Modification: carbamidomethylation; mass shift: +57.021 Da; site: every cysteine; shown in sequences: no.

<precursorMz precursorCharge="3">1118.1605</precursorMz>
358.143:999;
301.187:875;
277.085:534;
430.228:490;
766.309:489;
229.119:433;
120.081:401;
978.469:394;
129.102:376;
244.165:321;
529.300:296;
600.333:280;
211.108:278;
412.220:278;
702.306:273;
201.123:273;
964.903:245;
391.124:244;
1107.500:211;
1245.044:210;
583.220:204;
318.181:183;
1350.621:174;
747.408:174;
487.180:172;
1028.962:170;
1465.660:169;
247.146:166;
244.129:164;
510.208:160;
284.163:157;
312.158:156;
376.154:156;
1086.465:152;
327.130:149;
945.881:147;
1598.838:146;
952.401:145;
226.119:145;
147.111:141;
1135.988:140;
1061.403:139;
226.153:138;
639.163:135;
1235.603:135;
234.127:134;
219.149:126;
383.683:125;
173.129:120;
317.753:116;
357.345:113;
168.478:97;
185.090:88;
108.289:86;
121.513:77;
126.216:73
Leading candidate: [+27.9949]-TVM[+15.9949]ENFVAFVDKCCAADDKEACFAVEGPK
Certainty: 70%
Alternatives: T[+27.9949]VM[+15.9949]ENFVAFVDKCCAADDKEACFAVEGPK 15%
Taxon: Bos taurus | Measured neutral mass: 3351.460 Da
Identified fragments under the best match: y1 (147.111) | y2 (244.165) | y3 (301.187) | y4 (430.228) | y5 (529.300) | y6 (600.333) | y7 (747.408) | y9 (978.469) | y10 (1107.500) | y11 (1235.603) | y12 (1350.621) | y13 (1465.660) | b2 (229.119) | b3 (376.154) | b6 (766.309) | y1-H2O (129.102) | y2-H2O (226.153) | y3-NH3 (284.163) | y4-H2O (412.220) | b2-H2O (211.108) | b3-H2O (358.143) | b4-H2O (487.180) | b6-CH4SO (702.306) | a2 (201.123) | internal FV-CO (219.149) | internal DK (244.129) | internal FV (247.146) | internal M[+15.9949]E (277.085) | internal FVA (318.181) | immonium F (120.081)

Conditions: Derived from Mus musculus. Recorded for this sample: material: keratinocytes; genotype: Cre-inducible TurboID-MAP3K1 transgenic. enzyme=trypsin. Spectra were acquired by HCD fragmentation; the instrument was Orbitrap Eclipse.